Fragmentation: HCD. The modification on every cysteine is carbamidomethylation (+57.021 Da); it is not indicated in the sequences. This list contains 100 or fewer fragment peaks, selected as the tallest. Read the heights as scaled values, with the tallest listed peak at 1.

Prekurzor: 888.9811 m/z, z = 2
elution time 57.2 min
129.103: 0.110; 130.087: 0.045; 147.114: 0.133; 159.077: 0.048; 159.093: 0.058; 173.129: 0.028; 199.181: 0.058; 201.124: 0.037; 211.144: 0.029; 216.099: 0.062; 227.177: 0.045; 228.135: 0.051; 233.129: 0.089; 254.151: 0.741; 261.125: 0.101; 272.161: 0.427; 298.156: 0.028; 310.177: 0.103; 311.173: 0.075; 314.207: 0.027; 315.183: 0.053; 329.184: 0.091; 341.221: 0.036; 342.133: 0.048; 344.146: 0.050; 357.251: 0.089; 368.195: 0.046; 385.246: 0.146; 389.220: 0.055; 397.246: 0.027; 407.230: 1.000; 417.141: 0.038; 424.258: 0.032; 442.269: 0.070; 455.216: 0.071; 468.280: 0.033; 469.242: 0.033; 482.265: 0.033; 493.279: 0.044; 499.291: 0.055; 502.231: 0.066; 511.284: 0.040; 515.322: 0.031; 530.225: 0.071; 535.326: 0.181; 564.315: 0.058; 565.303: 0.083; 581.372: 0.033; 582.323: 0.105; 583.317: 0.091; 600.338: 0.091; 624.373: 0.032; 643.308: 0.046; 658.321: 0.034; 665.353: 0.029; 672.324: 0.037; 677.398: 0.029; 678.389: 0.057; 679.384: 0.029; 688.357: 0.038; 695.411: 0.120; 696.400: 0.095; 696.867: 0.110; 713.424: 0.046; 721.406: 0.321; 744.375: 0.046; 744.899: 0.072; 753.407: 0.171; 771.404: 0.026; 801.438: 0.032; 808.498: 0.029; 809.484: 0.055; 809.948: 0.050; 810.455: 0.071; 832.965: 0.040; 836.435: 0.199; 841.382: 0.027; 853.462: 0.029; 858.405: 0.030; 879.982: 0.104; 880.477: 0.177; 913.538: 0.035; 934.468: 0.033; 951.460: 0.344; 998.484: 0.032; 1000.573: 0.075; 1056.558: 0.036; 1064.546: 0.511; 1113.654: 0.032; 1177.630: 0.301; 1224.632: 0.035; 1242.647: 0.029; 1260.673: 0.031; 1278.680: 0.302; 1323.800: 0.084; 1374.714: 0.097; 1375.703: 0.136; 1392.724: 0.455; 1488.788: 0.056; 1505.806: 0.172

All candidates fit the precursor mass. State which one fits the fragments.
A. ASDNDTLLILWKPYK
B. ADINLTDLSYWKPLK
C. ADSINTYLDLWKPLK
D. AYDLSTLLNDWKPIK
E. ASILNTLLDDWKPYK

Candidate E, ASILNTLLDDWKPYK. b and y ion matches: 11 for A, 3 for B, 3 for C, 3 for D and 24 for E.

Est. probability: 0.99
Identified fragments: 129.103 is y1-H2O | 130.087 is y1-NH3 | 147.114 is y1 | 159.077 is b2 | 159.093 is immonium W | 173.129 is int SI-CO | 199.181 is int IL-CO | 201.124 is int SI | 216.099 is int NT | 227.177 is int IL | 228.135 is int LN | 233.129 is int PY-CO | 254.151 is b3-H2O | 261.125 is int PY | 272.161 is b3 | 310.177 is y2 | 311.173 is int LNT-H2O | 314.207 is int SIL | 315.183 is int WK | 329.184 is int LNT | 341.221 is int ILN | 344.146 is int LDD | 357.251 is a4 | 385.246 is b4 | 389.220 is y3-H2O | 407.230 is y3 | 417.141 is int DDW | 442.269 is int ILNT | 482.265 is b5-NH3 | 499.291 is b5 | 530.225 is int LDDW | 535.326 is y4 | 582.323 is b6-H2O | 583.317 is b6-NH3 | 600.338 is b6 | 688.357 is y11-NH3²⁺ | 695.411 is b7-H2O | 696.400 is b7-NH3 | 696.867 is y11²⁺ | 713.424 is b7 | 721.406 is y5 | 744.899 is y12-NH3²⁺ | 753.407 is y12²⁺ | 801.438 is y13-NH3²⁺ | 808.498 is b8-H2O | 809.484 is b8-NH3 | 809.948 is y13²⁺ | 810.455 is y13²⁺ 13C | 836.435 is y6 | 853.462 is y14²⁺ | 879.982 is p-H2O²⁺ | 880.477 is p-NH3²⁺ | 951.460 is y7 | 1056.558 is b10 | 1064.546 is y8 | 1177.630 is y9 | 1224.632 is b11-H2O | 1242.647 is b11 | 1260.673 is y10-H2O | 1278.680 is y10 | 1374.714 is y11-H2O | 1375.703 is y11-NH3 | 1392.724 is y11 | 1488.788 is y12-NH3 | 1505.806 is y12